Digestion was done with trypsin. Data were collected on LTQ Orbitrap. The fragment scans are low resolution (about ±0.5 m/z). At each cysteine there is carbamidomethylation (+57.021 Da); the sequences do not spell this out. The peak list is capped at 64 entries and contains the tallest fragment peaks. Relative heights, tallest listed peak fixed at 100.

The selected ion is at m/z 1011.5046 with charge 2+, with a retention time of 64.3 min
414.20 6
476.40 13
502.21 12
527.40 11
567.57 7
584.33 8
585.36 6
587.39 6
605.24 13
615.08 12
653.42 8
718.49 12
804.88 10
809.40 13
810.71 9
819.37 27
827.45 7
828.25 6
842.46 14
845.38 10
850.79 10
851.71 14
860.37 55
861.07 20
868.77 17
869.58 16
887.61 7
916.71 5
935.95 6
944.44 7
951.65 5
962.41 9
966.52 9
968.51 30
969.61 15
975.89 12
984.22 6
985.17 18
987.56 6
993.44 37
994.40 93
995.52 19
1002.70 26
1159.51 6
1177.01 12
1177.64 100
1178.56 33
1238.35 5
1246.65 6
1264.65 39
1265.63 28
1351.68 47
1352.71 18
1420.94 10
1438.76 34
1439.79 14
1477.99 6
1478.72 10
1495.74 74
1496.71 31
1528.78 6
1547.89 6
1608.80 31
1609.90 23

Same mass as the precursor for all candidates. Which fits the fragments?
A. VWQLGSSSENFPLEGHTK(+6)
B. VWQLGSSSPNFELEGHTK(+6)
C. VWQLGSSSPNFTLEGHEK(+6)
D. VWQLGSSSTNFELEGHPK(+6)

C fits best. The b and y ions that match come to 13 for A, 15 for B, 18 for C and 13 for D.

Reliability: very strong
Ion assignments: y10 (1177.64), y14 (1495.74), y12 (1351.68), y11 (1264.65), y13 (1438.76), y10 M+1 (1178.56), y15 (1608.80), y14 M+1 (1496.71), y11 M+1 (1265.63), y7 (819.37), parent-H2O(2+) (1002.70), y15 M+1 (1609.90), y12 M+1 (1352.71), y13 M+1 (1439.79), y4 (476.40), y5 (605.24), y6 (718.49), b4 (527.40), y15(2+) (804.88), b8 (845.38), y14-NH3 (1478.72), y8 (966.52), b6-H2O (653.42), b5 (584.33), b8-H2O (827.45), y11-H2O (1246.65), b3 (414.20), b14-H2O (1528.78), y5-H2O (587.39), y10-H2O (1159.51)